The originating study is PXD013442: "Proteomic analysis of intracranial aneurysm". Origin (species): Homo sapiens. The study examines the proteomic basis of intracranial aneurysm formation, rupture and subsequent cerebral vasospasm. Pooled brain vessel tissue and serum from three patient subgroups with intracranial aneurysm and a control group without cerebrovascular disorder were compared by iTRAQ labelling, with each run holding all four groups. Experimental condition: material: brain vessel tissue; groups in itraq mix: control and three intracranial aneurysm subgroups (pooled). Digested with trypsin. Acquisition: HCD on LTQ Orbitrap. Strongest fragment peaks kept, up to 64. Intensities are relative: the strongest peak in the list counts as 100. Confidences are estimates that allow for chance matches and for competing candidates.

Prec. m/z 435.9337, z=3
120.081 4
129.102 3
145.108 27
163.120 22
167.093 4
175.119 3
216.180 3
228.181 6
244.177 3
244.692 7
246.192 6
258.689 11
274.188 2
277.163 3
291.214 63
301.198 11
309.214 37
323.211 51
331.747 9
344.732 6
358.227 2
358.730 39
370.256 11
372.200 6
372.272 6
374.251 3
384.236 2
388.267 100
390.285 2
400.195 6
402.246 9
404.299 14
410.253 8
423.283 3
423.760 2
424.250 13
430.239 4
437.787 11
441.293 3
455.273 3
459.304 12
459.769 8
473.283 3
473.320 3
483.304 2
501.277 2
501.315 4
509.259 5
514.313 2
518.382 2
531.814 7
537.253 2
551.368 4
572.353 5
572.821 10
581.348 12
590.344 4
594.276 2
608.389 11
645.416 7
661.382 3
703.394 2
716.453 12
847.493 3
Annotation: cleaved tag at 145.108; a1 at 216.180; b1 at 244.177; b2 2+ at 258.689; y1-NH3 at 274.188; y1 at 291.214; b3 2+ at 323.211; b4 2+ at 358.730; y2-H2O at 370.256; int. K[iTRAQ4plex]E-CO at 374.251; int. K[iTRAQ4plex]E-H2O at 384.236; y2 at 388.267; int. K[iTRAQ4plex]E at 402.246; b5 2+ at 424.250; y3-H2O at 441.293; int. K[iTRAQ4plex]EA-H2O at 455.273; y3 at 459.304; b6 2+ at 459.769; int. K[iTRAQ4plex]EA at 473.283; y7 2+ at 531.814; y4 at 590.344; b3 at 645.416; y5 at 661.382; b4 at 716.453; b5 at 847.493
ID: [iTRAQ4plex]-VK[iTRAQ4plex]EAMAPK[iTRAQ4plex]
Confidence: confident, 99%
PTMs: an iTRAQ 4-plex tag on the N-terminus, an iTRAQ 4-plex tag on K2 and an iTRAQ 4-plex tag on K8
Molecular formula: C50[13C]9H104N13[15N]3O14S
Monoisotopic mass: 1304.7852 Da
Mass error: -4.5 ppm
Bond coverage: 7 of 7
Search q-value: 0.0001
Protein match: Beta-casein (CSN2, P02666)
Neutral mass: 1304.779 Da
Order taken from the database: none